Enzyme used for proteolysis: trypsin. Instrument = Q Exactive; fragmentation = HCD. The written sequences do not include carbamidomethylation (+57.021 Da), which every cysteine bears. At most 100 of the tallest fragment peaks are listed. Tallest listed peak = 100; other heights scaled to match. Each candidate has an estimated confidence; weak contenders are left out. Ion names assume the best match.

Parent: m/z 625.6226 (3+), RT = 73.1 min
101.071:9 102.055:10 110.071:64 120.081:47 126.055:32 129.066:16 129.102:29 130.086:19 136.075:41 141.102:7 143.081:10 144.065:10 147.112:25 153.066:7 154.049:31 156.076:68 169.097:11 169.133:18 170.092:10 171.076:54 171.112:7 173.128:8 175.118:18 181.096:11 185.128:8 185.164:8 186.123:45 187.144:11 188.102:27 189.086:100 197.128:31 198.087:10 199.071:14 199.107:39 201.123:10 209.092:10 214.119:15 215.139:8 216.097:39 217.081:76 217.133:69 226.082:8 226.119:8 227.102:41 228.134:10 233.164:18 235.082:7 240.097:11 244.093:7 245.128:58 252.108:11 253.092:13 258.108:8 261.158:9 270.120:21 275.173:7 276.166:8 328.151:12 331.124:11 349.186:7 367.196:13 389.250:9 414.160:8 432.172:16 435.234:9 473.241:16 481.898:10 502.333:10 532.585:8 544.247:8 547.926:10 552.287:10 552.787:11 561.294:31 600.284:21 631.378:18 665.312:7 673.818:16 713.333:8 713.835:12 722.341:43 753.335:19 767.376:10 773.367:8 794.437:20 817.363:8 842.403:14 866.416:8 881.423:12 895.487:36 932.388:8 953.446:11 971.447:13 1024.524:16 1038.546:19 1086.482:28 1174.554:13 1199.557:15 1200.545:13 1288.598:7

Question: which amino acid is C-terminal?
Histidine (H).

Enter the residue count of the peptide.
It has 16 residues.

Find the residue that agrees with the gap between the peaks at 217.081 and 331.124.
Difference 114.043, in line with asparagine (N) (residue mass 114.043).

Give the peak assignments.
  156.076 y1 +H
  270.120 y2 +N
  842.403 y7
  971.447 y8 +E
  1086.482 y9 +D
  1199.557 y10 +I
  600.284 y10++
  673.818 y11++ +F
  722.341 y12++ +P
  217.081 b2 +SE
  331.124 b3 +N
  432.172 b4 +T
  252.108 y2-H2O
  253.092 y2-NH3
  953.446 y8-H2O
  665.312 y11-NH3++
  713.333 y12-H2O++
  713.835 y12-NH3++
  199.071 b2-H2O
  414.160 b4-H2O
  189.086 a2
  473.241 internal PFID
  102.055 immonium E
  110.071 immonium H
  120.081 immonium F

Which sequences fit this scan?
SENTPFIDESLRTDNH - 99%